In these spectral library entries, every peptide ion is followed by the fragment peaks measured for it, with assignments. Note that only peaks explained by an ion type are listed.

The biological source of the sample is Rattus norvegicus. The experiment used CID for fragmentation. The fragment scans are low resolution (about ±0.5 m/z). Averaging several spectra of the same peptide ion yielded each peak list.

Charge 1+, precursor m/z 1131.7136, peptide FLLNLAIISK
460.40=12 y4
531.50=10 y5
601.40=8 b5
644.50=8 y6 or a6
655.30=56 b6-NH3
656.40=12 b6-NH3+i
672.40=23 b6
740.40=25 y7-H2O
741.50=16 y7-H2O+i
758.50=10 y7
768.40=100 b7-NH3
769.60=22 b7-NH3+i
785.50=35 b7
786.50=8 b7+i
853.60=9 y8-H2O
871.50=9 y8
880.70=8 b8-H2O
881.50=45 b8-NH3
882.50=11 b8-NH3+i
898.60=25 b8
899.60=8 b8+i
985.60=10 b9
1113.80=23 precursor-H2O
Reliability: 99%